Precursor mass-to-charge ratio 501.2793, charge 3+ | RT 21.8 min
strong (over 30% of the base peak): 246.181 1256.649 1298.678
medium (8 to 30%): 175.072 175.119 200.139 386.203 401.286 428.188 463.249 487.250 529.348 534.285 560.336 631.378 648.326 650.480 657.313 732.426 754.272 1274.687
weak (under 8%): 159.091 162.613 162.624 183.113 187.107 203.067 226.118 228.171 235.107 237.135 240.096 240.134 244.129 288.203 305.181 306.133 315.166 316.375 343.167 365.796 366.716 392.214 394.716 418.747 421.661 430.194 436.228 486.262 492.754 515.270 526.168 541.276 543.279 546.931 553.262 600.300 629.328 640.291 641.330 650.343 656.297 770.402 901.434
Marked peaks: 246.181: y2 +VK, 560.336: y5 +AKD, 631.378: y6 +A, 732.426: y7 +T, 366.716: y7++, 1274.687: y12, 600.300: b5, 657.313: b6 +G, 770.402: b7 +I, 436.228: b8++ +T, 1256.649: b12, 228.171: y2-H2O, 629.328: y12-NH3++, 640.291: b6-NH3, 200.139: a2, 226.118: int TAA-H2O, 244.129: int TAA, 315.166: int AKD, 386.203: int AAKD, 430.194: int KEDG
Possible peptides:
#1 NLKEDGITAAKDVK 0.99
Molecular formula: C64H112N18O23; Calculated monoisotopic mass: 1500.8148 Da; Mass error: +0.9 ppm; Matched intensity: 41%; Bond coverage: 7 of 13; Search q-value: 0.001; Precursor neutral mass: 1500.816 Da; Stretches of unproven order: N1-L2, K3-D5, A10-D12, V13-K14

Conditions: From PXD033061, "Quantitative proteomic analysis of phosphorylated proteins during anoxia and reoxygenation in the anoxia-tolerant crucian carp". The sample originates from Carassius carassius. Recorded for this sample: material: brain; extract: phosphopeptides (TiO2 enrichment). Protein cleavage by trypsin. The instrument was Q Exactive.